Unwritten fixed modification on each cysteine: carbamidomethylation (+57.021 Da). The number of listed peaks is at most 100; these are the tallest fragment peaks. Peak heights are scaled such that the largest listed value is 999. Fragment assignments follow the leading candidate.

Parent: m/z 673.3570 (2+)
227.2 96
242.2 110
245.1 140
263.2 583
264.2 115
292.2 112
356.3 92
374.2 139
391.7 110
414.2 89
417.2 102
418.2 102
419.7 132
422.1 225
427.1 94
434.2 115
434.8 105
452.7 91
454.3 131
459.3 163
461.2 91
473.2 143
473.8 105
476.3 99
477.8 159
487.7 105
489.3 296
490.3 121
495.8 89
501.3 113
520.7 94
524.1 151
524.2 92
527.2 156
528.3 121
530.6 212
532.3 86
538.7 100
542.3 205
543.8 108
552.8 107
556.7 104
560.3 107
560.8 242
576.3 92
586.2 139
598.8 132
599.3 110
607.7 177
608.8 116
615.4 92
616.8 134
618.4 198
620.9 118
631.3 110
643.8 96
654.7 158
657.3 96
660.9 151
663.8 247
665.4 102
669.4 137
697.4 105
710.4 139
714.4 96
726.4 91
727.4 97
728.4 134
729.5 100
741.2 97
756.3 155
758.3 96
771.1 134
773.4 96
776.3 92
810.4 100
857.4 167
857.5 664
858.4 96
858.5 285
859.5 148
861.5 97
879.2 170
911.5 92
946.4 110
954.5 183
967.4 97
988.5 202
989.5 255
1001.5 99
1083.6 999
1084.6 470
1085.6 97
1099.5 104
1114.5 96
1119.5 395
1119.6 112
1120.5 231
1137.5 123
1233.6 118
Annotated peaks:
263.2 → y2
489.3 → y4
618.4 → y5
859.5 → y7
988.5 → y8
1119.5 → y9
560.3 → y9++
227.2 → b2
615.4 → b5
728.4 → b6
857.5 → b7
954.5 → b8
1083.6 → b9
245.1 → y2-H2O
374.2 → y3-H2O
710.4 → b6-H2O
459.3 → a4
490.3 → y4 13C
858.4 → b7 13C
1084.6 → b9 13C
Best match: ILMEKIEPEPF - very high, 99%
PTMs: none
Chemical formula: C63H100N12O18S
Share of listed intensity explained: 35%
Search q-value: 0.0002
Protein match: Glutathione synthetase (GSS, P48637)
Residues: 396-406
Taxon: Homo sapiens
Measured neutral mass: 1344.699 Da

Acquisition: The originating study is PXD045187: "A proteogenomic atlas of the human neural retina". Taxon: Homo sapiens. Conditions of this sample: material: neural retina; clinical group: healthy (no visual impairment). Proteolysis was carried out with chymotrypsin. Run on timsTOF Pro 2. Fragment m/z values are accurate only to about 0.5.